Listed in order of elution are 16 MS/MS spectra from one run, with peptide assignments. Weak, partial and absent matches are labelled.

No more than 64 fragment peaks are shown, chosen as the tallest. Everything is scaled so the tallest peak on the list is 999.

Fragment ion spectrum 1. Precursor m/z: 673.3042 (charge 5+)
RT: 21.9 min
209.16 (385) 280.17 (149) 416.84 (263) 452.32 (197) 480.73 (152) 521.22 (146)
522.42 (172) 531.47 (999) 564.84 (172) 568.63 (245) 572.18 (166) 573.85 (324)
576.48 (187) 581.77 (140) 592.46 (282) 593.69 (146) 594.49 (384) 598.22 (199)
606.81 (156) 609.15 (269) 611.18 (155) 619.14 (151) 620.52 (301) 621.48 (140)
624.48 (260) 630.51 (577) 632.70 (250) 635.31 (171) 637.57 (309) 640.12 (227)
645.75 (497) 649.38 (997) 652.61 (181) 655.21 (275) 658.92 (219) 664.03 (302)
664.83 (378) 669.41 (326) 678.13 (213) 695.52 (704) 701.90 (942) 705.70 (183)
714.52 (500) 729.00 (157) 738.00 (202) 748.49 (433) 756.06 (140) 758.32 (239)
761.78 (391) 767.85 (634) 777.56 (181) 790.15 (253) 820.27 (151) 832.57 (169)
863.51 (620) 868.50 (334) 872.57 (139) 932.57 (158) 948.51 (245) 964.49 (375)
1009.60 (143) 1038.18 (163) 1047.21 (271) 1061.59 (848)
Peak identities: b2 (209.16), b3 (280.17), b9 2+ (416.84), b10 2+ (452.32), b11 2+ (480.73), y10 2+ (531.47), b13 2+ (573.85), y5 (592.46), y12 2+ (630.51), b22 3+ (645.75), y6 (649.38), b16 2+ (695.52), b24 3+ (701.90), y14 2+ (714.52), y7 (748.49), b18-H2O 2+ (758.32), y8 (863.51), b20 2+ (868.50), b21 2+ (932.57), y9 (964.49), y10 (1061.59)
Candidates:
1. AHAEGGGDHAGADAGDSGSDKAPAPTPTDVGSSDRK selected as M+1 [99%]
Mods: none
Theoretical neutral mass: 3360.4839 Da
Order not fixed by the main ion series: A1-H2, E4-H9, A12-D13, A14-D16, S17-D20, P23-A24, P25-T26, S32-K36

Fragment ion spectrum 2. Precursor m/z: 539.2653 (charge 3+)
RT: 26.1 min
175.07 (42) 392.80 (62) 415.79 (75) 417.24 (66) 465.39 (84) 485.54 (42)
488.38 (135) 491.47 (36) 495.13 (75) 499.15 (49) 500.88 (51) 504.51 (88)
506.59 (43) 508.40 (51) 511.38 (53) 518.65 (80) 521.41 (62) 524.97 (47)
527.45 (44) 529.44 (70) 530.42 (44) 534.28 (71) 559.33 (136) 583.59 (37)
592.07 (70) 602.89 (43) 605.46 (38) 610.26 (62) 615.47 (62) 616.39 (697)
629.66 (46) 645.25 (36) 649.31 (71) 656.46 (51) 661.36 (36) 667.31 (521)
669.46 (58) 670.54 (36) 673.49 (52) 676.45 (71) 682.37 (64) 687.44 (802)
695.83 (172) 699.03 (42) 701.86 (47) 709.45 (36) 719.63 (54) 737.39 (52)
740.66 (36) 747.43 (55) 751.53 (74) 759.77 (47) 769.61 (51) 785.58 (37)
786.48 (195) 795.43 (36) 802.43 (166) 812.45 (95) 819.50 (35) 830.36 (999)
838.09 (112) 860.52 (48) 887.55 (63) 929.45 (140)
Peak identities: y1 (175.07), b8 2+ (415.79), y3 (417.24), b9 2+ (465.39), y4 (488.38), b10 2+ (500.88), y5 (559.33), b6 (610.26), y6 (616.39), b7-H2O (649.31), b7 (667.31), y7 (687.44), y8 (786.48), b8-H2O (812.45), b8 (830.36), b9 (929.45)
Candidates:
1. (cam)-HGATADGYVAGAAIER [35%]
2. H(cam)GATADGYVAGAAIER [35%]
The peaks do not settle the modification site.

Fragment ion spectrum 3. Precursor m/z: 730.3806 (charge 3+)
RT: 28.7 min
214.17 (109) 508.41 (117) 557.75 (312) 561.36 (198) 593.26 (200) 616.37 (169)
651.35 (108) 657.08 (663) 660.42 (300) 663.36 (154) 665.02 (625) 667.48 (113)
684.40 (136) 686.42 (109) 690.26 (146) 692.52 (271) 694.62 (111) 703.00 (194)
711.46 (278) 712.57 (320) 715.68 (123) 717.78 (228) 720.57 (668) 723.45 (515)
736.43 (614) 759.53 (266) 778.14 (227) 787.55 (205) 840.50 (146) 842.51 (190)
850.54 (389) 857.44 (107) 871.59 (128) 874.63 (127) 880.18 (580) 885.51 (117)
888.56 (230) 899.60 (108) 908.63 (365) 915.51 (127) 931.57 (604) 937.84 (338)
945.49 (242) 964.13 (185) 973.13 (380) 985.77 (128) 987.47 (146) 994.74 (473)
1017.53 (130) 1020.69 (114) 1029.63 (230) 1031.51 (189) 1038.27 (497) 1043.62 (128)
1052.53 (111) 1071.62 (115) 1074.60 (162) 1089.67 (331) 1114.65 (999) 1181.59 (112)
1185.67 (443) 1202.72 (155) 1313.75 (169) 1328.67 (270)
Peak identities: y9 2+ (557.75), y4 (561.36), y10 2+ (593.26), b6-H2O (616.37), y5 (660.42), y18 3+ (692.52), b13 2+ (715.68), y6 (759.53), y13 2+ (778.14), y14-H2O 2+ (842.51), b8-H2O (857.44), y15 2+ (880.18), y7 (888.56), y16 2+ (937.84), y17 2+ (994.74), y8 (1017.53), y18 2+ (1038.27), b10 (1074.60), y9 (1114.65), y10 (1185.67), y11 (1313.75)
Candidates:
1. LSNDGFIQKAPEEVVEKER selected as M+1 [99%]
Mods: none
Theoretical neutral mass: 2187.1172 Da
Order not fixed by the main ion series: G5-F6, I7-Q8, E16-R19

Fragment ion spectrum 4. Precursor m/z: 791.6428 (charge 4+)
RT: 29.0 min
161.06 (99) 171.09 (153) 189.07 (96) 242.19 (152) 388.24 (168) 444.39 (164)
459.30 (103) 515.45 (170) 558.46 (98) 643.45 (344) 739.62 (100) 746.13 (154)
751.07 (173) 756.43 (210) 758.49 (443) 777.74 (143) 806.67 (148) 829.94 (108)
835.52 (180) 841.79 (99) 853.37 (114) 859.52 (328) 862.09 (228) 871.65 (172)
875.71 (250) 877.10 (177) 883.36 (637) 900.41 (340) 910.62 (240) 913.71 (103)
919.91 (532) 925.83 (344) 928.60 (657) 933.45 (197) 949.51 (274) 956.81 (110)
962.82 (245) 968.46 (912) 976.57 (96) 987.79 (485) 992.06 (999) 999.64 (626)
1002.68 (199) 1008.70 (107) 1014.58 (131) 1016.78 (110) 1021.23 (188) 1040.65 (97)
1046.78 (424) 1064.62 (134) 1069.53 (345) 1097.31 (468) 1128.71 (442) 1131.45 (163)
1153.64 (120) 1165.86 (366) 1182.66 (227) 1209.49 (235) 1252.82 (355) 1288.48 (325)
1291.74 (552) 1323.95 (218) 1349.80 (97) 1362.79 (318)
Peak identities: a2 (161.06), b2-H2O (171.09), b2 (189.07), b3-H2O (242.19), b5 (388.24), y4 (444.39), y5 (515.45), y6 (643.45), y14 2+ (746.13), y7 (758.49), y23 3+ (777.74), y24 3+ (806.67), y25 3+ (835.52), y26 3+ (859.52), y8 (871.65), y17 2+ (875.71), b20 2+ (900.41), y9-H2O (910.62), y28 3+ or b30 3+ (925.83), y9 (928.60), y29 3+ (949.51), y30 3+ (968.46), y31 3+ (992.06), y10 (999.64), b22-H2O 2+ (1008.70), y32 3+ (1021.23), y21 2+ (1046.78), y22 2+ (1097.31), y11 (1128.71), y23 2+ (1165.86), y24 2+ (1209.49), y25 2+ (1252.82), y26 2+ (1288.48), y12 (1291.74), y27 2+ (1323.95), y13 (1362.79)
Candidates:
1. TSAGAQAASSHTGTLAGSDKAYEAGLDQAGVIR selected as M+2 [99%]
Mods: none
Theoretical neutral mass: 3160.5385 Da
Order not fixed by the main ion series: G13-A16, G17-D19, G30-R33

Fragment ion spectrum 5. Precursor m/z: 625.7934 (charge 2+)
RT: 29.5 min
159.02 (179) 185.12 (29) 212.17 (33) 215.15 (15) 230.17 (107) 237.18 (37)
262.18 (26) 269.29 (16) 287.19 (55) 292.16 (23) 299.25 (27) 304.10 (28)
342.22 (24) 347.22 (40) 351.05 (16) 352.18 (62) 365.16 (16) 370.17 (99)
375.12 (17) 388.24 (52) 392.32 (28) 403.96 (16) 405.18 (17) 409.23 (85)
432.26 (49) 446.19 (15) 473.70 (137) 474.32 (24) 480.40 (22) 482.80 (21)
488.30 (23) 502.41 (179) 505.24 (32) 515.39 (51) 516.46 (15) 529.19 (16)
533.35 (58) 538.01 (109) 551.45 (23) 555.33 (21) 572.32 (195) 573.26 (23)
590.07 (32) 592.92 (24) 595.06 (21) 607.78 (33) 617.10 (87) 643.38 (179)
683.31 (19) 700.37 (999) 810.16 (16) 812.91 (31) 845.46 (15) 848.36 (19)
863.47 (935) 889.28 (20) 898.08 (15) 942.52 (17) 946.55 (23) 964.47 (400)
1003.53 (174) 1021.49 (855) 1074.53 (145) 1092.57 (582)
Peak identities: b2 (159.02), b3-H2O (212.17), b3 (230.17), y2 (262.18), b4 (287.19), b5-H2O (370.17), b5 (388.24), y3-NH3 (392.32), y3 (409.23), y7 2+ (432.26), y8-H2O 2+ (473.70), y8 2+ (482.80), y9-H2O 2+ (502.41), b6-H2O (533.35), y10-H2O 2+ (538.01), y4-NH3 (555.33), y4 (572.32), y4 M+1 (573.26), precursor-H2O 2+ (617.10), y5 (643.38), y6 (700.37), y7-H2O (845.46), y7 (863.47), y8-H2O (946.55), y8 (964.47), y9-H2O (1003.53), y9 (1021.49), y10-H2O (1074.53), y10 (1092.57)
Candidates:
1. SAAGTYGAYFSR [99%]
Mods: none
Theoretical neutral mass: 1249.5728 Da
Order not fixed by the main ion series: S1-A2, S11-R12

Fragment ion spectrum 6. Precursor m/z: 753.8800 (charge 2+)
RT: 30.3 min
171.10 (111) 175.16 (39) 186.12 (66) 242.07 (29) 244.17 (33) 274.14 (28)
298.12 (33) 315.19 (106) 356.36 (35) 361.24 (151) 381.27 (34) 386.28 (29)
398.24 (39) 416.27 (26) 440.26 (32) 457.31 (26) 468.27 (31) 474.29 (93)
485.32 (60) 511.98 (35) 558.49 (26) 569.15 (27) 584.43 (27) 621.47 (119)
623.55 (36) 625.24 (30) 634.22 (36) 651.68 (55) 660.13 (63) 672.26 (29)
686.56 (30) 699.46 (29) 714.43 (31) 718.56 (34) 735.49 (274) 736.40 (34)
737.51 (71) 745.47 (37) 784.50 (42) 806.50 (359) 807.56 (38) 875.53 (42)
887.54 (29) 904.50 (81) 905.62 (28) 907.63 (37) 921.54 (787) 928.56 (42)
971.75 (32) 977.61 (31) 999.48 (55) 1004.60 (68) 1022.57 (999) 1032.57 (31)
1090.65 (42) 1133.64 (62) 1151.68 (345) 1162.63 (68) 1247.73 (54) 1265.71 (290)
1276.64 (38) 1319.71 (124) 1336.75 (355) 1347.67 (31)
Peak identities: b2 (171.10), y1 (175.16), b3 (242.07), y2 (274.14), b4 (356.36), y3 (361.24), b5-NH3 (468.27), y4 (474.29), b5 (485.32), y9 2+ (511.98), y5 (621.47), y6 (735.49), y6 M+1 (736.40), y7 (806.50), y7 M+1 (807.56), y8-NH3 (904.50), y8-NH3 M+1 (905.62), y8 (921.54), y9-H2O (1004.60), y9 (1022.57), y10-H2O (1133.64), y10 (1151.68), y11-H2O (1247.73), y11 (1265.71), y12-NH3 (1319.71), y12 (1336.75)
Candidates:
1. AVANETN(deam)ANFISVR [90%]
2. AVANETNAN(deam)FISVR [10%]
The peaks do not settle the modification site.
Mods: deamidation on N7
Theoretical neutral mass: 1505.7474 Da
Order not fixed by the main ion series: A1-V2

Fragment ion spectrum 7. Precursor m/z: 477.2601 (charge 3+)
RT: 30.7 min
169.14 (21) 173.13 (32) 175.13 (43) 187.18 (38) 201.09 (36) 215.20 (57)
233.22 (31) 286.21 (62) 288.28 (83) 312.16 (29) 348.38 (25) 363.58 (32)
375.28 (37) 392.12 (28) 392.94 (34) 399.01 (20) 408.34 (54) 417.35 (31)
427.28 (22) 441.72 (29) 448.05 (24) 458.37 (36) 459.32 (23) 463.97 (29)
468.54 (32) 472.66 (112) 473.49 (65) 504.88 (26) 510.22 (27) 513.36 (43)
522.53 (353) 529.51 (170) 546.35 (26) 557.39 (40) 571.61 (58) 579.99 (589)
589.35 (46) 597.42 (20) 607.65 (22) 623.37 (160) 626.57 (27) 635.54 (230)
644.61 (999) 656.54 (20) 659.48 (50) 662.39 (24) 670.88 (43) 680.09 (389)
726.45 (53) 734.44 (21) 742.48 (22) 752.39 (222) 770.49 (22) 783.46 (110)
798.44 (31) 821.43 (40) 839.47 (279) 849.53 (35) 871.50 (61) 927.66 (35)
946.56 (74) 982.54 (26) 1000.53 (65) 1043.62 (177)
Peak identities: y1 (175.13), a2 (187.18), b2 (215.20), b3 (286.21), y4 (458.37), y9 2+ (522.53), y5 (589.35), y6 (726.45), y7 (783.46), b8-H2O (821.43), b8 (839.47), y8 (946.56), y9 (1043.62)
Candidates:
1. VDAVPYGHMLVAR selected as M+2 [90%]
Mods: none
Theoretical neutral mass: 1426.7391 Da
Order not fixed by the main ion series: V1-D2, L10-A12

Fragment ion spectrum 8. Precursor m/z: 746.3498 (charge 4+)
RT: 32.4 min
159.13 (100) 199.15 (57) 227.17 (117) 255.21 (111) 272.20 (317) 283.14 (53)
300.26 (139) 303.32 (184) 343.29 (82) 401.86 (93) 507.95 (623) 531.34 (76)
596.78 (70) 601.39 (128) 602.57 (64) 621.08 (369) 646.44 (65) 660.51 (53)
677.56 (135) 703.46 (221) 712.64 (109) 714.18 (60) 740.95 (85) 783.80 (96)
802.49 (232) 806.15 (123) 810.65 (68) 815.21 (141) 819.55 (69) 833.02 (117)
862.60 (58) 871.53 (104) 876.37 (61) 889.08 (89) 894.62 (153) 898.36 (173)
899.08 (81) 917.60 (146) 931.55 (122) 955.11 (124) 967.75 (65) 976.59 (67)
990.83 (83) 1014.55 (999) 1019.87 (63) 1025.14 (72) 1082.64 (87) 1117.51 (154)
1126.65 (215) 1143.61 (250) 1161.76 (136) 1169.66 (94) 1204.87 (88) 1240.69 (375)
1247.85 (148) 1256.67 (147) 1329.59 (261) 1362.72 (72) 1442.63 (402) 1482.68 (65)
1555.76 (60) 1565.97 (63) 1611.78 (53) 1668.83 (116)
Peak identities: immonium W (159.13), a2 (272.20), b2 (300.26), y2 (303.32), y7 2+ (401.86), y9 2+ (507.95), y4 (531.34), y11 2+ (621.08), y5 (646.44), b6 (660.51), y12 2+ (677.56), y6 (703.46), y14 2+ (783.80), y7 (802.49), b15-H2O 2+ (806.15), b15 2+ (815.21), b16-H2O 2+ (862.60), b16 2+ (871.53), y8 (917.60), y17 2+ (967.75), y9 (1014.55), y18 2+ (1025.14), y19 2+ (1082.64), y10 (1143.61), y21 2+ (1161.76), y11 (1240.69), y14 (1565.97), b15-NH3 (1611.78)
Candidates:
1. WLGESSASDDRPDPDLPEPDVGDLDKR selected as M+1 [99%]
Mods: none
Theoretical neutral mass: 2980.3686 Da
Order not fixed by the main ion series: W1-L2, G3-S6, A7-S8, R11-D13, P14-D15, L24-D25, K26-R27

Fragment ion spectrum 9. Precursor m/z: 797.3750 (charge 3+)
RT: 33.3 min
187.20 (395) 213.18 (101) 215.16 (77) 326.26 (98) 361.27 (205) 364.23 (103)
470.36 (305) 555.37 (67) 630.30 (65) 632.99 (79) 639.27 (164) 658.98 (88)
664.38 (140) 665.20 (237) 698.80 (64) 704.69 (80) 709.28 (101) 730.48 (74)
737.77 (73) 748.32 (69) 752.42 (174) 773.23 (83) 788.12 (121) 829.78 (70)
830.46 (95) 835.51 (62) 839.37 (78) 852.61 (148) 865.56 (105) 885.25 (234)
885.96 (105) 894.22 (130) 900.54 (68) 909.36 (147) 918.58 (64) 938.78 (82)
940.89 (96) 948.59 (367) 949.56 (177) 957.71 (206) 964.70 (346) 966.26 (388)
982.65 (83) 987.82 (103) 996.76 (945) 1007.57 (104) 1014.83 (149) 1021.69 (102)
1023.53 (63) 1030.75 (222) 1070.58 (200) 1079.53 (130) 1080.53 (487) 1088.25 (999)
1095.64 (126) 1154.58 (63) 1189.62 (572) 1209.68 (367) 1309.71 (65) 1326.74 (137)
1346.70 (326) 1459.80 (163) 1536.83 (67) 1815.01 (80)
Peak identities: a2 (187.20), b2 (215.16), y3 (361.27), b5-H2O (555.37), y5 (639.27), y13 2+ (730.48), y6 (752.42), y15 2+ (852.61), y7 (865.56), y16 2+ (909.36), y8-H2O (918.58), b17-H2O 2+ (948.59), b17 2+ (957.71), y17 2+ (966.26), b18 2+ (1014.83), y18-H2O 2+ (1021.69), y9 (1023.53), y18 2+ (1030.75), y10 (1080.53), y19 2+ (1088.25), y11 (1209.68), b11 (1309.71), y12 (1346.70), y13 (1459.80)
Candidates:
1. TIDENLDELHEGSAIIYDGER selected as M+1 [95%]
Mods: none
Theoretical neutral mass: 2388.1081 Da
Order not fixed by the main ion series: T1-I2, D7-E8, S13-A14, G19-R21

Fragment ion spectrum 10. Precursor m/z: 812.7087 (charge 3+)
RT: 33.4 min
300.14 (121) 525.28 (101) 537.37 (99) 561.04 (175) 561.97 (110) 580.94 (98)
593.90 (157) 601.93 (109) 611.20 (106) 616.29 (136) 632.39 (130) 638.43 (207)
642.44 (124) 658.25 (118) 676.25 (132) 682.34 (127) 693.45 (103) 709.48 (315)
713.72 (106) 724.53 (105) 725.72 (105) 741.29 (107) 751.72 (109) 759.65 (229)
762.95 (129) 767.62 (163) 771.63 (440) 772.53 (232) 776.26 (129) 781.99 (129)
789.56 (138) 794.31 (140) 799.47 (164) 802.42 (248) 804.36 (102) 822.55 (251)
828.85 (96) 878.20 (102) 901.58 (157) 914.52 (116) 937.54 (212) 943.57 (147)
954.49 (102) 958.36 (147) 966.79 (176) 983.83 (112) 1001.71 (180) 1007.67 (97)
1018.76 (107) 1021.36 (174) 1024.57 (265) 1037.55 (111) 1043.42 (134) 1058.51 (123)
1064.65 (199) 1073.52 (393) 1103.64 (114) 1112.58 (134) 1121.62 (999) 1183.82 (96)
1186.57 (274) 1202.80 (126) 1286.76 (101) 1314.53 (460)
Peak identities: b10 2+ (537.37), b11 2+ (593.90), y5 (638.43), y6 (709.48), y7 (822.55), y8 (937.54), y9 (1024.57), b10 (1073.52), y10-H2O (1103.64), y10 (1121.62), b11 (1186.57), b12 (1314.53)
Candidates:
1. DGVTFHN(deam)GDELQPSDIAYSVNR selected as M+1 [90%]
Mods: deamidation on N7
Theoretical neutral mass: 2434.1037 Da
Order not fixed by the main ion series: D1-E10, Y18-R22

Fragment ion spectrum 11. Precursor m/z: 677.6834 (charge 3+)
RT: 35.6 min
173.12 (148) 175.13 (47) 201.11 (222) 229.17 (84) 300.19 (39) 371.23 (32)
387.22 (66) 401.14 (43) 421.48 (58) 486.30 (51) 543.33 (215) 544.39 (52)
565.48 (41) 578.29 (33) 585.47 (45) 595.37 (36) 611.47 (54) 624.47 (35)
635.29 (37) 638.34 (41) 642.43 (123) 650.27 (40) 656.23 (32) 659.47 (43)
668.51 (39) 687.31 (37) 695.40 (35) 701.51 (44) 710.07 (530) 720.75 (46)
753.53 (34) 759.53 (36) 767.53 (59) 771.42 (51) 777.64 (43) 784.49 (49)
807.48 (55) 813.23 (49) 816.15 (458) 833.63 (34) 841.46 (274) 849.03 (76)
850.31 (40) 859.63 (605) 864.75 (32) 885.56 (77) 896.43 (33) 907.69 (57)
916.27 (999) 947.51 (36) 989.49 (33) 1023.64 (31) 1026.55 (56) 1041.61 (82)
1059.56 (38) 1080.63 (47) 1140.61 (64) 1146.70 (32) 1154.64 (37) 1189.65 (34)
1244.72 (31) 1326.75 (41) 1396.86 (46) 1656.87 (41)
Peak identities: a2 (173.12), y1 (175.13), b2 (201.11), y3 (387.22), b4 (401.14), y4 (486.30), y5 (543.33), y5 M+1 (544.39), b6 (635.29), y6 (642.43), b13 2+ (695.40), y14 2+ (767.53), y7 (771.42), y15 2+ (816.15), y16 2+ (859.63), y8 (885.56), y17 2+ (916.27), b11 (1146.70), y13 (1396.86)
Candidates:
1. TVISPDPTLSLNEVGVPDR with a sodium ion in place of a proton (+21.982 Da) (unlocalised) [90%]

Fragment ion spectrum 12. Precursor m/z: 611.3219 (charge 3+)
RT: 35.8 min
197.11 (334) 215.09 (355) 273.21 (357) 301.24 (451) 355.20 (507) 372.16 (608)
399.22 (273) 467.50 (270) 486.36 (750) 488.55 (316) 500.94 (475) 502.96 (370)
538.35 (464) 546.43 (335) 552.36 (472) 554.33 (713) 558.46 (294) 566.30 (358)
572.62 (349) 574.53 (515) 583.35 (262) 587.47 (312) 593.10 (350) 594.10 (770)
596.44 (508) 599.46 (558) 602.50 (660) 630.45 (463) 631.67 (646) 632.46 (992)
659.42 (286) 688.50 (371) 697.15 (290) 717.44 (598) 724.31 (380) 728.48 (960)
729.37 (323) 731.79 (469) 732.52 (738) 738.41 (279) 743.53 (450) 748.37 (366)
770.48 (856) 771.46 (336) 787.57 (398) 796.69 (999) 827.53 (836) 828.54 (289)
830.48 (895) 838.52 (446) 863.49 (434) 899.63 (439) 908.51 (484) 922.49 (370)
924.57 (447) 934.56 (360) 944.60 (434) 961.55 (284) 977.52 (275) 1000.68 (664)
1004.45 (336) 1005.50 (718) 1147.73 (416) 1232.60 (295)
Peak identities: b8 2+ (467.50), y4 (486.36), b9 2+ (502.96), b10 2+ (552.36), y5 (599.46), y12 2+ (688.50), y6 (728.48), y6 M+1 (729.37), b7 (770.48), b7 M+1 (771.46), y7 (827.53), y7 M+1 (828.54), b9 (1004.45), b11 (1232.60)
Candidates:
1. SRDPGWAYAVEIPTIR selected as M+1 [99%]
Mods: none
Theoretical neutral mass: 1829.9424 Da
Order not fixed by the main ion series: S1-P4, G5-A7, P13-R16

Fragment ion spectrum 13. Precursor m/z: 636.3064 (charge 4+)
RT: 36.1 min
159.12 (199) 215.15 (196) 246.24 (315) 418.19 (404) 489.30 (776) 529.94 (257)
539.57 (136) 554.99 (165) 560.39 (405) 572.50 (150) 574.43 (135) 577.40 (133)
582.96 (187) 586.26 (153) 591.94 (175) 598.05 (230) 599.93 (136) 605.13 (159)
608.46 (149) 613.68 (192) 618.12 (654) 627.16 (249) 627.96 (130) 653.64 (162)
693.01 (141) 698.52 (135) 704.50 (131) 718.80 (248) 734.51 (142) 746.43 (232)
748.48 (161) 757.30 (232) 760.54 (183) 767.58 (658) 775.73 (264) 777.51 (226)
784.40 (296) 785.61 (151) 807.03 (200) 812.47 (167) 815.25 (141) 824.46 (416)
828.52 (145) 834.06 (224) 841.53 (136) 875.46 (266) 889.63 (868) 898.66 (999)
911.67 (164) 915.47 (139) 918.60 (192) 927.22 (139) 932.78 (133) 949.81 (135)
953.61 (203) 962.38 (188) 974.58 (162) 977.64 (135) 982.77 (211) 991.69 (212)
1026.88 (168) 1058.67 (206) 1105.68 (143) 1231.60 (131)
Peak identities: immonium W (159.12), a2 (215.15), y2 (246.24), y4 (418.19), y5 (489.30), y6 (560.39), y13 2+ (693.01), b14 2+ (718.80), y7 (746.43), y14 2+ (757.30), b15 2+ (784.40), y15 2+ (807.03), b8-H2O (812.47), b16 2+ (834.06), y8 (875.46), b17-H2O 2+ (889.63), b17 2+ (898.66), y18 2+ (949.81), y9 (974.58), b18 2+ (991.69), y10 (1105.68)
Candidates:
1. EISEGKADVVEAAHMVEWAAGDAR selected as M+1 [99%]
Mods: none
Theoretical neutral mass: 2540.1966 Da
Order not fixed by the main ion series: E1-K6, A7-V9, A12-H14, G21-D22, A23-R24

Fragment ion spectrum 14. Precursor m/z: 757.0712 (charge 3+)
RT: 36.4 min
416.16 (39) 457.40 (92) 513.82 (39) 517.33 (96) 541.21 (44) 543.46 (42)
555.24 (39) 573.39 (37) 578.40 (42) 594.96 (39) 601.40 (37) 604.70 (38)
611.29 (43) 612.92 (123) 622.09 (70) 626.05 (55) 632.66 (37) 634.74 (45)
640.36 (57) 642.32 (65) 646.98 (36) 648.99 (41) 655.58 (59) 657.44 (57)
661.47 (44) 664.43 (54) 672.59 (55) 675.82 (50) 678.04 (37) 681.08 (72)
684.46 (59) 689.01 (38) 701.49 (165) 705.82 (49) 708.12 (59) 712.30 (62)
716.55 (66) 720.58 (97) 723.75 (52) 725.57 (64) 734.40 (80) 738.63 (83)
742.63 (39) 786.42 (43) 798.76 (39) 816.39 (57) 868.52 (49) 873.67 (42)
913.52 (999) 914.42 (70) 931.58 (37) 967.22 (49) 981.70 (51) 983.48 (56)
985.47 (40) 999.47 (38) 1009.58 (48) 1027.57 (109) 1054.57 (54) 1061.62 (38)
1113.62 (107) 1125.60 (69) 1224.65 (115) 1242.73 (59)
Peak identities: y9 2+ (457.40), y10 2+ (513.82), y5 (517.33), b10 2+ (578.40), b11-H2O 2+ or y12-NH3 2+ (612.92), b6-NH3 (640.36), b6 (657.44), y13 2+ (678.04), y7-NH3 (684.46), y7 (701.49), b7 (786.42), y8 (816.39), y9 (913.52), b9 (1027.57), y11 (1113.62), b11-H2O or y12-NH3 (1224.65), b11 (1242.73)
Candidates:
1. VAWDKGEQIQSIPDAIGTALR selected as M+1 [99%]
Mods: none
Theoretical neutral mass: 2267.1910 Da
Order not fixed by the main ion series: V1-G6, A15-I16, G17-R21

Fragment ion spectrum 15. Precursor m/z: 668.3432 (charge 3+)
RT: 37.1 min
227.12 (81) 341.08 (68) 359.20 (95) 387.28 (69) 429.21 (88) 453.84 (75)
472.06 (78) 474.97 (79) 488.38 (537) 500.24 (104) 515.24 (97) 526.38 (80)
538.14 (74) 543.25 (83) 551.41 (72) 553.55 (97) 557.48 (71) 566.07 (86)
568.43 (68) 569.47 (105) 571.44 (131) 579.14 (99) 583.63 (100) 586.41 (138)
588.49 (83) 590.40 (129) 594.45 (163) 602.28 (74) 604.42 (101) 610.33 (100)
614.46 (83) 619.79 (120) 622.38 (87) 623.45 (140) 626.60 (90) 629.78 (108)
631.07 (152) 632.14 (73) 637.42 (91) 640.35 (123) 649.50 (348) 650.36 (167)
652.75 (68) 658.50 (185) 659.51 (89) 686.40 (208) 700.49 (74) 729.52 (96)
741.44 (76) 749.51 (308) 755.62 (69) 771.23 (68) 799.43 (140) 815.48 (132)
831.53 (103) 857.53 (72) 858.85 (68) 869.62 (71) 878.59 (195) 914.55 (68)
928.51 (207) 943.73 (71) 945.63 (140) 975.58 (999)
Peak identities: a4 (359.20), y8 2+ (488.38), b5 (500.24), y9 2+ (538.14), y5-H2O (568.43), b6 (571.44), y5 (586.41), b7 (686.40), y6 (749.51), b8 (799.43), y7 (878.59), b17 2+ (914.55), b9 (928.51), y8 (975.58)
Candidates:
1. AAEDLADIEVPEYAQVIR selected as M+1 [99%]
Mods: none
Theoretical neutral mass: 2001.0055 Da
Order not fixed by the main ion series: A1-L5, A14-I17

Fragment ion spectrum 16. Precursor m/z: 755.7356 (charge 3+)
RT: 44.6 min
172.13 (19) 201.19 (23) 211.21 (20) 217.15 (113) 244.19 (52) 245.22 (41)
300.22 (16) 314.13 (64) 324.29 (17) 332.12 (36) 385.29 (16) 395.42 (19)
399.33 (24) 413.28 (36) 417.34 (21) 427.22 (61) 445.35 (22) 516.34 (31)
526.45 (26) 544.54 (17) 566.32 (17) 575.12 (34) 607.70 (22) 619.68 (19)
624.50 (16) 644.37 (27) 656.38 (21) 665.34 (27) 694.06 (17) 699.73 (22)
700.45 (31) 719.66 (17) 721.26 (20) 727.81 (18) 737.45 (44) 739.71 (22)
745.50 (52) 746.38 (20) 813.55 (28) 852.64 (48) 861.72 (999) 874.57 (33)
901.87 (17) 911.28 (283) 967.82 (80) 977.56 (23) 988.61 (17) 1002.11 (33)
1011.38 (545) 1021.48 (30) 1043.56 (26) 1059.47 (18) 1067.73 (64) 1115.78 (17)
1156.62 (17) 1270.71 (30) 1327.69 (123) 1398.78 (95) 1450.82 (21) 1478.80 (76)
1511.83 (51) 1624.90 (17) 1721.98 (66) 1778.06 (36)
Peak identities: a2 (217.15), y2 (244.19), b2 (245.22), b3 (332.12), a4 (417.34), b4-H2O (427.22), b4 (445.35), y6 (516.34), b5-H2O (526.45), y8 (644.37), y9 (745.50), y9 M+1 (746.38), y19-H2O 2+ (852.64), y19 2+ (861.72), y20 2+ (911.28), y22-H2O 2+ (1002.11), y22 2+ (1011.38), y11 (1043.56), y23 2+ (1067.73), y12 (1156.62), y14 (1270.71), y15 (1327.69), y16 (1398.78), y17 (1511.83), y18 (1624.90), y19 (1721.98)
Candidates:
1. MLSIVPLLAGGGLFETGAGGSAPK with a sodium ion in place of a proton (+21.982 Da); the site is not settled [90%]

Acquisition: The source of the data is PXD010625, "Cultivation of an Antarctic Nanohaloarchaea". Conditions of this sample: run type: fraction series; organism: Candidatus Nanohaloarchaeum antarcticus with Halorubrum lacusprofundi (enrichment co-culture); material: cells (whole cell protein extract); extract: SDS-PAGE gel slice, in-gel trypsin digest; fraction: gel slice 95-175 kDa. Digestion of the proteins employed trypsin. MS instrument: Orbitrap Fusion Lumos. Fragments were measured at unit resolution, so match them within 0.5 m/z.